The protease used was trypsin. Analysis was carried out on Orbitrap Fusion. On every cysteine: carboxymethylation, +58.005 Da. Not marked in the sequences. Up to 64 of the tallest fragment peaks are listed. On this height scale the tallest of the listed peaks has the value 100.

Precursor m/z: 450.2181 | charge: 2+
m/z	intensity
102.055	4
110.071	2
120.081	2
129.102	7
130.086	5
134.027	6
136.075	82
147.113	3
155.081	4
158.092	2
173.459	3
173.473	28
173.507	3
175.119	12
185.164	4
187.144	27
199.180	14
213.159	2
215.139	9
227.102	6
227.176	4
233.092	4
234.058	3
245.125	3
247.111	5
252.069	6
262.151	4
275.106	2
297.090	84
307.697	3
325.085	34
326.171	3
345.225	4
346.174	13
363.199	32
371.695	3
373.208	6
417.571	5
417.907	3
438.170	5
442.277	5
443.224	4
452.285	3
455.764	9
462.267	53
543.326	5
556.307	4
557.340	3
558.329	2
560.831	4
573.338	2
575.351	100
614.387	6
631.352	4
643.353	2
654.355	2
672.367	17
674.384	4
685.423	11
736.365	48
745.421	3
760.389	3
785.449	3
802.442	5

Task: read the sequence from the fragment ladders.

A precursor at m/z 450.2181 with charge 2+ means a neutral mass of 898.422 Da.

y ions: C-terminus first, starting mass water plus a proton (19.018):
y1 175.119: +156.101 = R
y2 262.151: +87.032 = S
y3 363.199: +101.048 = T
y4 462.267: +99.068 = V
y5 575.351: +113.084 = L/I
y6 736.365: +161.014 = C(+58.01)
Delta mass, final y ion to intact peptide (MH+): 163.06 = Y

b ladder, read from the N-terminal end, beginning with a proton (1.007):
b2 325.085: +324.078 = a gap consistent with C(+58.01) + Y
b3 438.170: +113.085 = L/I

Match = YCLVTSR, mass (calc.) = 898.422 Da. Caveat: nothing in these steps tells L from I.

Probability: 0.98
Ions assigned:
ion	m/z
imm Y	136.075
y1-NH3	158.092
y1	175.119
LV-CO internal	185.164
LV internal	213.159
y2-NH3	245.125
CL-CO internal	247.111
y2	262.151
CL internal	275.106
a2	297.090
b2	325.085
y3-NH3	346.174
y3	363.199
b3	438.170
y4	462.267
y5-H2O	557.340
y5-NH3	558.329
y5	575.351
y6	736.365